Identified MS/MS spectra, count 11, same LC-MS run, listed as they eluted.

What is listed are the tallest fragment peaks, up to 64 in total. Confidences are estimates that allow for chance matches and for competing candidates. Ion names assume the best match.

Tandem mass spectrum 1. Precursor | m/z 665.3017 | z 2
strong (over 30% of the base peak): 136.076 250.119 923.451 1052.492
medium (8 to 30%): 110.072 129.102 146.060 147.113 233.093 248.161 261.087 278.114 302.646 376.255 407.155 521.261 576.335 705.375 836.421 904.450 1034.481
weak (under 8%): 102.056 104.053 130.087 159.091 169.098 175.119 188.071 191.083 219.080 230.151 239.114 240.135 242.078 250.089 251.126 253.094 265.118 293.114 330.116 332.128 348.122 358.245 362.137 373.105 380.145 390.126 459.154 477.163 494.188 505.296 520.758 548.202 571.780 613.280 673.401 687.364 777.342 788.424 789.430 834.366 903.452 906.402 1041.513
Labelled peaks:
250.119	a2
136.076	imm Y
923.451	y8
1052.492	y9
278.114	b2
129.102	y1-H2O
407.155	b3
261.087	b2-NH3
576.335	y5
376.255	y3
705.375	y6
836.421	y7
248.161	y2
1034.481	y9-H2O
147.113	y1
102.056	imm E
390.126	b3-NH3
505.296	y4
265.118	int. YE-CO
293.114	int. YE
348.122	int. ESM
130.087	y1-NH3
230.151	y2-H2O
104.053	imm M
477.163	b4-NH3
687.364	y6-H2O
219.080	int. SM
494.188	b4
332.128	int. MEA
362.137	int. YES-H2O
380.145	int. YES
358.245	y3-H2O
Peptide: NYESMEAEKTK, probability 99%
Precursor mass error: -2.2 ppm; Matched intensity: 71%; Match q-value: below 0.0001; Residues the ladder does not order: N1-Y2

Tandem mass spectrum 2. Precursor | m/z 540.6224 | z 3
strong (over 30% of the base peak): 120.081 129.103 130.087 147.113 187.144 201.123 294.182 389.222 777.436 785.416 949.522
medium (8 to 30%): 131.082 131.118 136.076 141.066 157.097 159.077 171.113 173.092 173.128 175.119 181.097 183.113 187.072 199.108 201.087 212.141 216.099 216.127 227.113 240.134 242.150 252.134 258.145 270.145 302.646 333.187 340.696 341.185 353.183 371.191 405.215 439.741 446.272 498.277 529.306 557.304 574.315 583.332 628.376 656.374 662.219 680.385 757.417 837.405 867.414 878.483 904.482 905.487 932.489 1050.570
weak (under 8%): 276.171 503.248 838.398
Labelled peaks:
777.436	y7
389.222	y7²⁺
949.522	y9
680.385	y6
240.134	b3-H2O
878.483	y8
175.119	y1
159.077	b2
252.134	int. PTA-H2O
1050.570	y10
340.696	y6²⁺
341.185	b4-H2O
270.145	int. PTA
258.145	b3
932.489	y9-NH3
446.272	y4
371.191	int. PTAT
141.066	b2-H2O
131.082	a2
574.315	y11²⁺
333.187	y3
583.332	y5
439.741	y8²⁺
Peptide: GTVTNPTATPPHLGTR, probability 99%
Precursor mass error: +1.6 ppm; Matched intensity: 34%; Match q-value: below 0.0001; Residues the ladder does not order: G1-T2, T4-N5, G14-T15

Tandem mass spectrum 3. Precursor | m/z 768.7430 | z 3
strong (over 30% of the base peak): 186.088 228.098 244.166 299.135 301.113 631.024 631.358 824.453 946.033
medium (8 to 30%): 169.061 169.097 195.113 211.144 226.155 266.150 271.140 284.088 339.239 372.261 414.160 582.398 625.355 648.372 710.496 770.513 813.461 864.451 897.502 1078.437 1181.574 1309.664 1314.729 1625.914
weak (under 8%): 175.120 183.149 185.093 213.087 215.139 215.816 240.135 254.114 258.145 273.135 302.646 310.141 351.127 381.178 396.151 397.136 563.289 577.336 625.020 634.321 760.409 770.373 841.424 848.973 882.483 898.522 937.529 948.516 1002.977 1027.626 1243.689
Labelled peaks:
228.098	b2
946.033	y18²⁺
186.088	int. NA
244.166	y2
301.113	int. NAD
299.135	b3
339.239	int. KPL
582.398	y5
813.461	y15²⁺
266.150	int. PPA
271.140	a3
897.502	y17²⁺
226.155	y2-H2O
414.160	b4
211.144	int. PL
1314.729	y12
710.496	y6
195.113	int. PP
372.261	y3
1625.914	y15
169.097	int. PA
1243.689	y11
240.135	int. EK-H2O
215.139	int. TI
381.178	int. ADPP
258.145	int. EK
577.336	int. PPAPTI
310.141	int. DPP
185.093	int. DP-CO
183.149	int. PL-CO
213.087	int. DP
397.136	b4-NH3
396.151	b4-H2O
848.973	y16²⁺
Peptide: (+42.01)-ANADPPAPTIASESTEKPLKPK, probability 99%
Precursor mass error: +2.7 ppm; Matched intensity: 67%; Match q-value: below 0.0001; Residues the ladder does not order: A1-N2, P8-I10, S12-E16, P18-L19, P21-K22

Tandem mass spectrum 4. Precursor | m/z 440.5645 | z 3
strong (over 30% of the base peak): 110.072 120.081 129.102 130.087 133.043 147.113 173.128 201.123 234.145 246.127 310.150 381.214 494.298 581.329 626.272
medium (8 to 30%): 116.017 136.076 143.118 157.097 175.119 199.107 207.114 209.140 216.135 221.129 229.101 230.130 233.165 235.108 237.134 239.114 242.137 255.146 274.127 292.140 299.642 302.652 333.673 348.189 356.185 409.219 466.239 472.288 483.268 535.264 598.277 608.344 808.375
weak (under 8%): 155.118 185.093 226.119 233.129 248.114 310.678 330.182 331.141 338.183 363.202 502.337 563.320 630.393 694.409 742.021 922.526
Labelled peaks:
234.145	y2
381.214	y3
129.102	y1-H2O
120.081	imm F
581.329	y5
147.113	y1
110.072	imm H
310.150	b3
626.272	b6
173.128	int. LS-CO
130.087	y1-NH3
201.123	int. LS
133.043	imm C(cam)
494.298	y4
216.135	y2-H2O
409.219	b4
598.277	a6
466.239	b5
237.134	int. HV
239.114	int. TH
348.189	int. SLF
235.108	int. FS
207.114	int. FS-CO
808.375	b8-H2O
209.140	int. HV-CO
292.140	b3-H2O
157.097	int. VG
330.182	int. SLF-H2O
338.183	int. THV
363.202	y3-H2O
694.409	y6
563.320	y5-H2O
331.141	int. GC(+57.02)L
Peptide: ATHVGC(+57.02)LSLFSK, probability 99%
Precursor mass error: +1.0 ppm; Matched intensity: 72%; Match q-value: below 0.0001; Residues the ladder does not order: A1-H3

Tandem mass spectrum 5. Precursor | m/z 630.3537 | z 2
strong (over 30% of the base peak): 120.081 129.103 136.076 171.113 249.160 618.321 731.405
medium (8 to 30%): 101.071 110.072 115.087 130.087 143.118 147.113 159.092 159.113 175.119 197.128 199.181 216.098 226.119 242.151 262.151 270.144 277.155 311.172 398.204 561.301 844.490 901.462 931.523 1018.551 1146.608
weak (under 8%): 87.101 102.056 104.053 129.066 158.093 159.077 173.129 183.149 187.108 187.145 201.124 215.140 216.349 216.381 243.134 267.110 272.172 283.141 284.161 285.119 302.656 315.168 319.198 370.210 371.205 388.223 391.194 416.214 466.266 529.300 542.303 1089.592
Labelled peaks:
618.321	y6
731.405	y7
171.113	b2
844.490	y8
262.151	y2
931.523	y9
175.119	y1
1018.551	y10
1146.608	y12
561.301	y5
242.151	b3
101.071	int. GA-CO
143.118	a2
398.204	b5-H2O
311.172	b4-H2O
216.098	int. GAS
173.129	int. SL-CO
215.140	int. IE-CO
1089.592	y11
102.056	imm E
201.124	int. SL
243.134	int. IE
416.214	b5
158.093	y1-NH3
466.266	y9²⁺
391.194	y3
159.077	int. AS
529.300	b6
129.066	int. GA
Peptide: IGASSLLGGIESR, probability 99%
Precursor mass error: +3.8 ppm; Matched intensity: 54%; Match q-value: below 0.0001; Residues the ladder does not order: G9-I10

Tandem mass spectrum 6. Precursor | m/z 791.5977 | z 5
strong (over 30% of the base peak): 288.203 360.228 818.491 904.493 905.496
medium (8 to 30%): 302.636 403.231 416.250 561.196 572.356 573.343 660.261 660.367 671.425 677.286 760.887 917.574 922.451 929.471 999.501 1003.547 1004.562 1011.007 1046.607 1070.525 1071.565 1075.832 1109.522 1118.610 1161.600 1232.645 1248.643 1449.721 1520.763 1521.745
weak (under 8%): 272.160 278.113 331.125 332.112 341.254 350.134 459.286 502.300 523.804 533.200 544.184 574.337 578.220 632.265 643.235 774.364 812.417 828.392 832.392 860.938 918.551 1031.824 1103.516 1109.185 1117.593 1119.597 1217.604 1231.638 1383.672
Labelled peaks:
360.228	b3
818.491	y7
1109.522	y29³⁺ 13C
671.425	y6
760.887	y14²⁺
1520.763	y14
572.356	y5
917.574	y8
1449.721	y13
1046.607	y9
929.471	y17²⁺
416.250	y4
922.451	y24³⁺
1011.007	y18²⁺
1248.643	y11
272.160	int. GIT
860.938	y16²⁺
331.125	int. TDN
459.286	y8²⁺
1217.604	b21²⁺
1109.185	y29³⁺
1231.638	y11-NH3
523.804	y9²⁺
Peptide: FLVVGITDNTESEDWKVYHTVASNSDEVFVRPTAK, probability 90%
Precursor mass error: +1.0 ppm; Matched intensity: 32%; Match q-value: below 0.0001; Residues the ladder does not order: F1-V3, V4-I6, T7-E11, S12-V17, T20-V21, S23-N24, S25-D26, P32-K35
Likely also present: DAYNNVIMSAVDLR (2+, m/z 790.89): y2 288.203, b3 350.134, y3 403.231, y4 502.300, b5 578.220, y6 660.367, b6 677.286, y8 904.493

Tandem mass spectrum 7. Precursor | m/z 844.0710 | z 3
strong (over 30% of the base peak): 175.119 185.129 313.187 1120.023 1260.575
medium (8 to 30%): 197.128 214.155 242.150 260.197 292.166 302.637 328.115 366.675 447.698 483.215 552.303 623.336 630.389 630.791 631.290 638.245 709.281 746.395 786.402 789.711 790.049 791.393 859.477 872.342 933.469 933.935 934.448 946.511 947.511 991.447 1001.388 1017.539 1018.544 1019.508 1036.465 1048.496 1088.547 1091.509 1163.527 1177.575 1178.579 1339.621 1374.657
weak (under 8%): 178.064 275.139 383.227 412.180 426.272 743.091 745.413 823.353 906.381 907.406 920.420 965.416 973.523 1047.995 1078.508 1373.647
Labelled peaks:
1120.023	y20²⁺
175.119	y1
933.935	y16²⁺
790.049	y21³⁺ 13C
1048.496	y18²⁺ 13C
991.447	y17²⁺
791.393	y7
1091.509	y19²⁺
789.711	y21³⁺
1339.621	b12
292.166	b2
920.420	y8
1047.995	y18²⁺
275.139	b2-NH3
Peptide: YKGSLDC(+57.02)ALSIMRDEGPMSLMR, probability 90%
Precursor mass error: +2.5 ppm; Matched intensity: 24%; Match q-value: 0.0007; Residues the ladder does not order: C7-M12, R13-D14, G16-M21

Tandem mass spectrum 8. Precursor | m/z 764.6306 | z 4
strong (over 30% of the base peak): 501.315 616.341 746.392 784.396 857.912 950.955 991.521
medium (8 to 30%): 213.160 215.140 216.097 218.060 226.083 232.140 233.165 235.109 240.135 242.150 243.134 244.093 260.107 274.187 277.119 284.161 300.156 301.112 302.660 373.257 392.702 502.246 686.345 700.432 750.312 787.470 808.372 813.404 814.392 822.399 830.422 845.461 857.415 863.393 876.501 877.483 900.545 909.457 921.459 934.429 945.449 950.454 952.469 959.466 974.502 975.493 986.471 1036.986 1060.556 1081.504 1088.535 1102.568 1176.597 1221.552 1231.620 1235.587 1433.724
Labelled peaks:
616.341	y5
501.315	y4
991.521	y8
746.392	y6-NH3
876.501	y7
974.502	y8-NH3
274.187	y2
284.161	b3-H2O
216.097	int. SQ
242.150	int. QL
845.461	y15²⁺
373.257	y3
244.093	int. QD
300.156	y5-NH3²⁺
1433.724	y13
975.493	y17²⁺
1088.535	b10-H2O
277.119	int. EF
215.140	int. LE-CO
959.466	b9
301.112	int. GQD
502.246	b5
1235.587	b11
1176.597	y10
243.134	int. LE
813.404	b8-NH3
830.422	b8
260.107	int. MQ
952.469	y25³⁺
1102.568	y9-NH3
1081.504	b20-H2O²⁺
Peptide: VTTAESQLEFEMQKGSLGQDLFDQVVR, probability 99%
Precursor mass error: -1.2 ppm; Matched intensity: 52%; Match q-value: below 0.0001; Residues the ladder does not order: V1-T2, T3-E5, S6-L8, Q13-K14, G15-L17, G18-Q19, L21-F22, V26-R27

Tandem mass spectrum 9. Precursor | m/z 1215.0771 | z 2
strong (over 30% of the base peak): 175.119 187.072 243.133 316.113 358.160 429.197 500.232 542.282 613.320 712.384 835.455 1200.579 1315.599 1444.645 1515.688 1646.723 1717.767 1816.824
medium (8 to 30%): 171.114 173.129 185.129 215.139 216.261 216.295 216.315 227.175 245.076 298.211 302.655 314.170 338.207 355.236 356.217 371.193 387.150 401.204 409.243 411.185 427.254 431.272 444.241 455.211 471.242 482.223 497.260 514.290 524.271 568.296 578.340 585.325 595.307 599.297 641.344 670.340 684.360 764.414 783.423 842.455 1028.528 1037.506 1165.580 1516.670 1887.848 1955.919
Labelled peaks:
316.113	b3
835.455	y6
429.197	b4
1717.767	y14
613.320	b6
1515.688	y12
1200.579	y9
542.282	b5
1646.723	y13
187.072	b2
1444.645	y11
175.119	y1
1315.599	y10
243.133	int. EL
712.384	b7
358.160	int. DEL
1816.824	y15
1037.506	y8
783.423	b8
764.414	y5
427.254	int. ELLA
585.325	a6
298.211	int. LLA
578.340	y4
245.076	int. DE
401.204	a4
338.207	int. ELL-H2O
431.272	y3
1887.848	y16
227.175	int. LL
185.129	int. LA
411.185	b4-H2O
356.217	int. ELL
595.307	b6-H2O
524.271	b5-H2O
471.242	int. DELL
355.236	int. LAVA
215.139	int. EL-CO
171.114	int. AV
Peptide: ADELLAVAMAEDYSDAWFQKR, probability 99%
Precursor mass error: +1.1 ppm; Matched intensity: 74%; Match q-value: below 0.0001; Residues the ladder does not order: A1-D2, S14-D15, Q19-K20

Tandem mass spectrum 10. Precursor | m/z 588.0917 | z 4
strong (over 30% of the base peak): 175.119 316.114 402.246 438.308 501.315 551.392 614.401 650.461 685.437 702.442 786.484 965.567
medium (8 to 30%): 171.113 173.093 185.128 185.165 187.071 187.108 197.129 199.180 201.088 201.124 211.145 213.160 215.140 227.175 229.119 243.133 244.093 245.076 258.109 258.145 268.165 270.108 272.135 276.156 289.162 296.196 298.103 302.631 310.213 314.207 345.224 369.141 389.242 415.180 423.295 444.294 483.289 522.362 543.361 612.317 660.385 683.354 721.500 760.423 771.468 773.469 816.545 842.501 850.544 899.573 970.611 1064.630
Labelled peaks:
501.315	y4
402.246	y3
786.484	y7
614.401	y5
685.437	y6
965.567	b9
551.392	b5
650.461	b6
175.119	y1
438.308	b4
316.114	int. AED
721.500	b7
187.071	int. EG
185.165	int. LV-CO
215.140	int. LT
289.162	y2
201.088	int. AE
201.124	int. VE-CO
970.611	y9
310.213	int. PLV
258.109	int. GEA
173.093	int. TA
213.160	int. LV
298.103	int. AED-H2O
899.573	y8
272.135	y2-NH3
197.129	int. LT-H2O
185.128	int. AL
211.145	b4-NH3²⁺
850.544	b8
245.076	int. ED
1064.630	b10
423.295	int. PLVI
229.119	int. VE
415.180	int. VAED
483.289	b9²⁺
171.113	int. VA
522.362	int. PLVIV
Peptide: KPLVIVAEDVEGEALTALVLNR, probability 99%
Precursor mass error: +2.6 ppm; Matched intensity: 76%; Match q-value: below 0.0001; Residues the ladder does not order: K1-V4, E11-E13

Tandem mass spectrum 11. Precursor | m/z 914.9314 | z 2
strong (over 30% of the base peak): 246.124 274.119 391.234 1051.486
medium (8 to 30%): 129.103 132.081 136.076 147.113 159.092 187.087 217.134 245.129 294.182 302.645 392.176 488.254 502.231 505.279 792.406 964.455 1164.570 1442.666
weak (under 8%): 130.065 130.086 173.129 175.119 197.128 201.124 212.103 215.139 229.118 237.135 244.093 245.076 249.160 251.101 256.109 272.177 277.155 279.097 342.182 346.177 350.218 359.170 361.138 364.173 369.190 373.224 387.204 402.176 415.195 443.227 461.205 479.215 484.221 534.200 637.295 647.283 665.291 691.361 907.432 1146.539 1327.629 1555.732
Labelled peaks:
274.119	b2
246.124	a2
391.234	y3
1051.486	y9
136.076	imm Y
159.092	imm W
505.279	y4
1164.570	y10
964.455	y8
129.103	y1-H2O
792.406	y6
147.113	y1
488.254	y4-NH3
294.182	y2
217.134	int. PF-CO
502.231	b4
1442.666	y12
245.129	int. PF
279.097	int. DY
229.118	int. ID
1327.629	y11
387.204	b3
201.124	int. LS
691.361	y5
647.283	b5-H2O
484.221	b4-H2O
251.101	int. DY-CO
277.155	y2-NH3
415.195	int. WID
130.086	y1-NH3
256.109	b2-H2O
907.432	y7
359.170	int. NPF
1555.732	y13
637.295	a5
212.103	int. NP
369.190	b3-H2O
373.224	y3-H2O
479.215	int. DYLS
361.138	int. SGDT
665.291	b5
402.176	int. TWN
173.129	int. LS-CO
Peptide: SWIDYLSGDTWNPFK, probability 99%
Precursor mass error: +0.8 ppm; Matched intensity: 79%; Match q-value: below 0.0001; Residues the ladder does not order: S1-W2

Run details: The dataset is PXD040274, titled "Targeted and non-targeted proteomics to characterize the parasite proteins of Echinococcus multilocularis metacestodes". Biological source: Echinococcus multilocularis. Sample conditions: material: metacestode vesicle tissue; method: nanoLC C18, Q Exactive, data-dependent label-free. Cleavage enzyme: trypsin. Frag. method: HCD.